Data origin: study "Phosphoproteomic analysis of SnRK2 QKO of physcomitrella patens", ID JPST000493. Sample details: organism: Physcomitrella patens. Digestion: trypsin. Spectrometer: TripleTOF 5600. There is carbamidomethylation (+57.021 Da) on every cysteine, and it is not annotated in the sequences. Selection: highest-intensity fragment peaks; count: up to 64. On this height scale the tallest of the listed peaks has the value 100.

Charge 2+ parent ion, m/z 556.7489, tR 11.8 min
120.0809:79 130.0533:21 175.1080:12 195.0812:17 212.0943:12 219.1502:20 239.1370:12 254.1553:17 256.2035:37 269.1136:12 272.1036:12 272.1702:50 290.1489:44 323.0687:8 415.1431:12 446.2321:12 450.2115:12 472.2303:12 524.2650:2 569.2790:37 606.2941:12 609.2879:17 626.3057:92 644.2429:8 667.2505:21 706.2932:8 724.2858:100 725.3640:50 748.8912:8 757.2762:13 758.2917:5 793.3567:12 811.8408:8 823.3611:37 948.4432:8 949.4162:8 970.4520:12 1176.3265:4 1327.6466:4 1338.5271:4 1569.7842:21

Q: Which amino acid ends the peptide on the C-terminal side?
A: R, arginine.

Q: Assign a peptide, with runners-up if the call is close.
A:
#1 AAFVGPMS(+79.97)PR - almost certain

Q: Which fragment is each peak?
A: 272.17 y2+ +PR | 667.25 y5+ +PMS(+79.97) | 724.29 y6+ +G | 823.36 y7+ +V | 290.15 b3+ +AAF | 446.23 b5+ +VG | 472.23 y4-H3PO4+ | 569.28 y5-H3PO4+ | 626.31 y6-H3PO4+ | 725.36 y7-H3PO4+ | 120.08 immonium F

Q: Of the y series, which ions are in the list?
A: y2, y5, y6 and y7.